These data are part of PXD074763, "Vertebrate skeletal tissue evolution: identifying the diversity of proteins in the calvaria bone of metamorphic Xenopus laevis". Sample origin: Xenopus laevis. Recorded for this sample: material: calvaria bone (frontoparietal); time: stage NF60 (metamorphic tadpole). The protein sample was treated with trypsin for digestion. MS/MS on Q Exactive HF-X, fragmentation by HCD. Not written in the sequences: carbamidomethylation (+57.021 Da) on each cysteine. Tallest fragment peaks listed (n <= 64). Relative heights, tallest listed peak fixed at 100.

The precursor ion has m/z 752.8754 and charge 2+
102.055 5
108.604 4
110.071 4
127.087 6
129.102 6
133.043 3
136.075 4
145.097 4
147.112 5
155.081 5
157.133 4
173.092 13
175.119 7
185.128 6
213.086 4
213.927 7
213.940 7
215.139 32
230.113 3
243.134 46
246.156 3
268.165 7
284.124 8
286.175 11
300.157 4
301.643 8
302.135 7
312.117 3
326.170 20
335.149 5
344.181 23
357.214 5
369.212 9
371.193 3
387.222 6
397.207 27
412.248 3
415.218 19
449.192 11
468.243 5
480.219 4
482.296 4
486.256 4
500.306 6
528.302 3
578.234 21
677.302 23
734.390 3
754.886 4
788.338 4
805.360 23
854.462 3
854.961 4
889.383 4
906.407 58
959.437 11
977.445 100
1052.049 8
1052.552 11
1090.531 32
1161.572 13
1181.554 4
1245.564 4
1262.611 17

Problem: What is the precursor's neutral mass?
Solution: M = (m/z − 1.00728) × 2 = 1503.736 Da.

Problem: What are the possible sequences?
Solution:
* LETAIATQVENCR (99%)

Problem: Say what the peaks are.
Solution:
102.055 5 E immonium
108.604 4 n/a
110.071 4 n/a
127.087 6 n/a
129.102 6 n/a
133.043 3 C(cam) immonium
136.075 4 n/a
145.097 4 TA-CO internal
147.112 5 n/a
155.081 5 TA-H2O internal
157.133 4 AI-CO internal
173.092 13 TA internal
175.119 7 y1
185.128 6 AI internal
213.086 4 n/a
213.927 7 n/a
213.940 7 n/a
215.139 32 a2
230.113 3 TQ internal
243.134 46 b2
246.156 3 n/a
268.165 7 TAI-H2O internal
284.124 8 ETA-H2O internal
286.175 11 TAI internal
300.157 4 n/a
301.643 8 n/a
302.135 7 ETA internal
312.117 3 n/a
326.170 20 b3-H2O
335.149 5 y2
344.181 23 b3
357.214 5 TAIA internal
369.212 9 n/a
371.193 3 n/a
387.222 6 a4
397.207 27 b4-H2O
412.248 3 n/a
415.218 19 b4
449.192 11 y3
468.243 5 n/a
480.219 4 y8-H2O²⁺
482.296 4 n/a
486.256 4 n/a
500.306 6 a5
528.302 3 b5
578.234 21 y4
677.302 23 y5
734.390 3 n/a
754.886 4 n/a
788.338 4 y6-NH3
805.360 23 y6
854.462 3 n/a
854.961 4 n/a
889.383 4 y7-NH3
906.407 58 y7
959.437 11 y8-H2O
977.445 100 y8
1052.049 8 n/a
1052.552 11 n/a
1090.531 32 y9
1161.572 13 y10
1181.554 4 n/a
1245.564 4 n/a
1262.611 17 y11